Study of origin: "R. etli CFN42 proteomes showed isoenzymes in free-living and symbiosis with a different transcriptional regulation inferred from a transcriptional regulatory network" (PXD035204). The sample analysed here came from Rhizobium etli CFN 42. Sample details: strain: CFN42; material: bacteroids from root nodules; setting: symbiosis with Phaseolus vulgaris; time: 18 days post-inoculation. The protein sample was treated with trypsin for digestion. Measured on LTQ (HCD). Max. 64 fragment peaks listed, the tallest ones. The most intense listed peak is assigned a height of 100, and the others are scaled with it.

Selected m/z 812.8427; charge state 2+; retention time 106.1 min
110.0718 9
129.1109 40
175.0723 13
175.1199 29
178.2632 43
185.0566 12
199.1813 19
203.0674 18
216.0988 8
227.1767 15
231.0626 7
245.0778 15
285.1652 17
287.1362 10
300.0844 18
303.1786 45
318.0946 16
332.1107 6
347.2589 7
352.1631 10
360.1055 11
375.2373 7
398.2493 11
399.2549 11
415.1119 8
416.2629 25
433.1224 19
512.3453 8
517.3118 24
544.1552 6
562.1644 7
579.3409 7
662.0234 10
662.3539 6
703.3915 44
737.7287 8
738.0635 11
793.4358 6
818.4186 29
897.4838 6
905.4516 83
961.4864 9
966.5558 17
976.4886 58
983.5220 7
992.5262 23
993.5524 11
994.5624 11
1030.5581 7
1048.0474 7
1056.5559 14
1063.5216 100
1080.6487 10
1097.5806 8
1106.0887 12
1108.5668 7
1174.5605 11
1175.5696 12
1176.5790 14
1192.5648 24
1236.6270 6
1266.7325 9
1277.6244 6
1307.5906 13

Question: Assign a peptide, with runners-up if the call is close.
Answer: DSDDESASDWTIGAR (99%)

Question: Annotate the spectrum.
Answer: y1 175.1199, y3 303.1786, y4 416.2629, y5 517.3118, y6 703.3915, y7 818.4186, y8 905.4516, y9 976.4886, y10 1063.5216, y11 1192.5648, y12 1307.5906, b2 203.0674, b3 318.0946, b4 433.1224, b5 562.1644, y11-H2O 1174.5605, b2-H2O 185.0566, b3-H2O 300.0844, b4-H2O 415.1119, b5-H2O 544.1552, a2 175.0723, internal DD 231.0626, internal DE 245.0778, internal DES 332.1107, internal DDE 360.1055, y11-H2O M+1 1175.5696, y11-H2O M+2 1176.5790

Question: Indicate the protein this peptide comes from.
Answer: LPS-assembly protein LptD (lptD, Q2KA81), residues 744 to 758.

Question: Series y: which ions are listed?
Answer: y1, y3, y4, y5, y6, y7, y8, y9, y10, y11 and y12.